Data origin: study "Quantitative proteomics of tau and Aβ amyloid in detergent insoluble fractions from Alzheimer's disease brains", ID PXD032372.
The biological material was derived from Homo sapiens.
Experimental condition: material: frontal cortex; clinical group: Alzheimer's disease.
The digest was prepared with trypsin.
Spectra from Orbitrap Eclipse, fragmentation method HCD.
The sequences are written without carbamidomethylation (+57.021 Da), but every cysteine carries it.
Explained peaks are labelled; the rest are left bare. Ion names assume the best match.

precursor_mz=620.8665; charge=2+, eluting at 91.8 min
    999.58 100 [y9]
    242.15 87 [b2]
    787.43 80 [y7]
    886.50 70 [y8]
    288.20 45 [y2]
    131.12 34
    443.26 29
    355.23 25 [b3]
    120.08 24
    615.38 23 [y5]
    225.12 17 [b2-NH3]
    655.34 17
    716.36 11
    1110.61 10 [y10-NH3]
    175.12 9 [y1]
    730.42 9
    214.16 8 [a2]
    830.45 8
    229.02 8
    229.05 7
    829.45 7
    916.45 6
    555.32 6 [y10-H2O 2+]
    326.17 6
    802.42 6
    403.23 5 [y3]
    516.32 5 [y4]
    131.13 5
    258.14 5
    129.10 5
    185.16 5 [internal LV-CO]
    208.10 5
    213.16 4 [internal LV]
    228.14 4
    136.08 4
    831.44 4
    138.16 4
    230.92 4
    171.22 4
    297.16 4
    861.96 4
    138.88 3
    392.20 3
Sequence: LQLVGDVIDLR - 0.99
Modifications: none
Chemical formula: C55H97N15O17
Calculated mass: 1239.7187 Da
Error: -0.2 ppm
Matched intensity: 69%
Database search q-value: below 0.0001
From protein: Protein piccolo (PCLO, Q9Y6V0)
Precursor neutral mass: 1239.718 Da
Residues the ladder does not order: L1-Q2, G5-D6
Probable second peptide in the scan: DKFPEVIINFPDPAQK (3+, m/z 620.00): y4 443.26, y6 655.34, b6 716.36, y8 916.45